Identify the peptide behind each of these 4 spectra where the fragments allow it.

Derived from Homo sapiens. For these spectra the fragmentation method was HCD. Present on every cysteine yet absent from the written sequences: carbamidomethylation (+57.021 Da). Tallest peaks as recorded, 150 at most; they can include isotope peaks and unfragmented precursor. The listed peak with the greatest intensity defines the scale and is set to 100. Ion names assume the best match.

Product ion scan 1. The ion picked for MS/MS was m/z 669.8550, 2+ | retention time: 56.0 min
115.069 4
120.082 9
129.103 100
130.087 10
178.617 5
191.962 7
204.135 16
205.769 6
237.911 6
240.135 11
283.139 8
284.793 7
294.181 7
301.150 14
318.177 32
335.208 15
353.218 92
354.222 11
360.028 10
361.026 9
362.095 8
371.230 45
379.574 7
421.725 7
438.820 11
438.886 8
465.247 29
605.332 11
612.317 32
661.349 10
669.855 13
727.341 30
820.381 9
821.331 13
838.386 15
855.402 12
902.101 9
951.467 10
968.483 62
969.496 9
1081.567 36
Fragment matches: 204.135 y2+, 318.177 y3+, 465.247 y4+, 612.317 y5+, 727.341 y6+, 855.402 y7+, 968.483 y8+, 1081.567 y9+, 605.332 y10++, 371.230 b3+, 129.103 y1-H2O+, 130.087 y1-NH3+, 301.150 y3-NH3+, 951.467 y8-NH3+, 240.135 b2-H2O+, 353.218 b3-H2O+, 661.349 precursor-NH3++, 669.855 precursor++, 120.082 imm(F), 354.222 b3-H2O+ isotope
Sequence: Q[Deamidated]KLLQDFFNGK (99%)
Calculated monoisotopic mass: 1337.6980 Da | Explained intensity: 77%

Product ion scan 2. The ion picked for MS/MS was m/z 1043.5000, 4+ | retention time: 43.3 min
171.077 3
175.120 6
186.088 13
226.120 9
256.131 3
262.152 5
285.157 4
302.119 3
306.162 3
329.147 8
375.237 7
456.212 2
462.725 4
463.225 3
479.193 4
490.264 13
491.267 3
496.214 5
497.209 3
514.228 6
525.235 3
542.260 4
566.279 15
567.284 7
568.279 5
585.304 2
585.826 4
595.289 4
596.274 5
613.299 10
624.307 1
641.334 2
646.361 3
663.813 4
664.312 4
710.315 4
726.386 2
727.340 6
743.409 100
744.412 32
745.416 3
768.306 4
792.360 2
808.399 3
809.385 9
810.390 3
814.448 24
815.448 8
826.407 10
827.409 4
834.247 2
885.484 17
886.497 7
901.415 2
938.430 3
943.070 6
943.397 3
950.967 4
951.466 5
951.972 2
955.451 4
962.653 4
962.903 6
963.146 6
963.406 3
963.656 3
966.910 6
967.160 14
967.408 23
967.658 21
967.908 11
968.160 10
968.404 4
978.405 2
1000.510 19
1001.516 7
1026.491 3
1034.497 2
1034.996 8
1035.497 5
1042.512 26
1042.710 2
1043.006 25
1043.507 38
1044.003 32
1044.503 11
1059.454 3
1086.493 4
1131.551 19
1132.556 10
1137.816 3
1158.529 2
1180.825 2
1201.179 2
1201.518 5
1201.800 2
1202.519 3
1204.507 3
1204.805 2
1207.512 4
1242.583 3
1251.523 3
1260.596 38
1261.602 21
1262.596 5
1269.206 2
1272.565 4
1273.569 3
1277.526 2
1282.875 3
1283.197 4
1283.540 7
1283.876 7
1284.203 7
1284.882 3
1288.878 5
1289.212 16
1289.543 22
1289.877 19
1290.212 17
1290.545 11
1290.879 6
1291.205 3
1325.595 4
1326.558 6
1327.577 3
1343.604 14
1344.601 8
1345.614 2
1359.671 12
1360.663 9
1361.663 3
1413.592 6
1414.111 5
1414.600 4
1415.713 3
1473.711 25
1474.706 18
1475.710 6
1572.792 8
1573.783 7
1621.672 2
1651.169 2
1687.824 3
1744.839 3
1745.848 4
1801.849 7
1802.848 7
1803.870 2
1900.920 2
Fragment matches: 175.120 y1+, 262.152 y2+, 375.237 y3+, 490.264 y4+, 646.361 y6+, 743.409 y7+, 814.448 y8+, 885.484 y9+, 1000.510 y10+, 1131.551 y11+, 566.279 y11++, 1260.596 y12+, 1359.671 y13+, 1473.711 y14+, 1572.792 y15+, 1687.824 y16+, 1744.839 y17+, 1801.849 y18+, 1900.920 y19+, 950.967 y19++, 726.386 y7-NH3+, 1242.583 y12-H2O+, 1034.497 y21-H2O++, 186.088 int NA, 226.120 int APG, 285.157 int GQV, 329.147 int DVN, 491.267 y4+ isotope, 744.412 y7+ isotope, 745.416 y7+ 2nd isotope, 815.448 y8+ isotope, 951.466 y19++ isotope, 951.972 y19++ 2nd isotope, 1001.516 y10+ isotope, 1132.556 y11+ isotope, 1261.602 y12+ isotope, 1262.596 y12+ 2nd isotope, 1360.663 y13+ isotope, 1361.663 y13+ 2nd isotope, 1474.706 y14+ isotope, 1475.710 y14+ 2nd isotope, 1573.783 y15+ isotope, 1745.848 y17+ isotope, 1802.848 y18+ isotope
Sequence: ELAYLKKNHEEEM[Oxidation]NALRGQVGGDVNVEMDAAPGVDLSR (90%)
Calculated monoisotopic mass: 4170.0110 Da | Explained intensity: 44% | Species: Homo sapiens

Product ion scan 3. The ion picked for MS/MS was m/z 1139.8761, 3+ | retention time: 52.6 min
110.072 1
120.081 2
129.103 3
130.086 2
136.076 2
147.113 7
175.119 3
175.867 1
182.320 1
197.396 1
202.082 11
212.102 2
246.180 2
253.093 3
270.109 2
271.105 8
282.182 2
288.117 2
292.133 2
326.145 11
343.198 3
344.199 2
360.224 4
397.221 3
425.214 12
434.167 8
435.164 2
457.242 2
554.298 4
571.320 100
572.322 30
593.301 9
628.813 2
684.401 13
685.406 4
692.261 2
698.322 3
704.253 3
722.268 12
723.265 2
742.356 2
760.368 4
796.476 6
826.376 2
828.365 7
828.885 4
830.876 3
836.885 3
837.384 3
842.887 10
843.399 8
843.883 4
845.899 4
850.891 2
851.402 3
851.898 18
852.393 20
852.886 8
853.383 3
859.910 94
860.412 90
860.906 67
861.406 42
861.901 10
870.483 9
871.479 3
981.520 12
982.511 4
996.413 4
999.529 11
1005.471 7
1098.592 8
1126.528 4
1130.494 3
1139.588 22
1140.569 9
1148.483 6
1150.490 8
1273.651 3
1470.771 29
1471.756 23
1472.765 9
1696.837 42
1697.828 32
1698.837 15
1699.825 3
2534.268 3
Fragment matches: 147.113 y1+, 246.180 y2+, 360.224 y3+, 571.320 y5+, 684.401 y6+, 870.483 y7+, 999.529 y8+, 1098.592 y9+, 1696.837 y14+, 1005.471 b18++, 129.103 y1-H2O+, 130.086 y1-NH3+, 343.198 y3-NH3+, 457.242 y4-NH3+, 554.298 y5-NH3+, 981.520 y8-H2O+, 982.511 y8-NH3+, 326.145 int PNN, 397.221 int WIP, 425.214 int PNNV, 120.081 imm(F), 136.076 imm(Y), 344.199 y3-NH3+ isotope, 572.322 y5+ isotope, 685.406 y6+ isotope, 871.479 y7+ isotope, 1697.828 y14+ isotope, 1698.837 y14+ 2nd isotope
Sequence: SMKEVDEQ[Deamidated]MLSVQSKNSSYFVEWIPNNVK (30%) or SMKEVDEQMLSVQ[Deamidated]SKNSSYFVEWIPNNVK (30%) or SMKEVDEQMLSVQSKN[Deamidated]SSYFVEWIPNNVK (20%) or SMKEVDEQMLSVQSKNSSYFVEWIPNNVK as its M+1 isotope (10%)
Species: Homo sapiens

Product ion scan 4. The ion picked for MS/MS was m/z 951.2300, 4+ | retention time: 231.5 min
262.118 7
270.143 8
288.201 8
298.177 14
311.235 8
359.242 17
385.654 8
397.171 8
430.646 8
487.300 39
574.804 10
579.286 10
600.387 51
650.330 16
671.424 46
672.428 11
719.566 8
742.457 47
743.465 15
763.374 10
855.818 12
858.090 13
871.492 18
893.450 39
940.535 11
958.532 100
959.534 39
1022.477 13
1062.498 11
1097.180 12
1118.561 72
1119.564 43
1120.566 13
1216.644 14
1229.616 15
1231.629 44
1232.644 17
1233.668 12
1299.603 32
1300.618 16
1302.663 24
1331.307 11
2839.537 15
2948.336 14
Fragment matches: 288.201 y2+, 359.242 y3+, 487.300 y4+, 600.387 y5+, 671.424 y6+, 742.457 y7+, 871.492 y8+, 958.532 y9+, 1118.561 y10+, 1231.629 y11+, 1302.663 y12+, 940.535 y9-H2O+, 672.428 y6+ isotope, 743.465 y7+ isotope, 959.534 y9+ isotope, 1119.564 y10+ isotope, 1120.566 y10+ 2nd isotope
Sequence: KLADDVDLEQVANETHGHVGADLAALCSEAALQAIR as its M+1 isotope (90%)
Calculated monoisotopic mass: 3799.8799 Da | Explained intensity: 62% | Species: Homo sapiens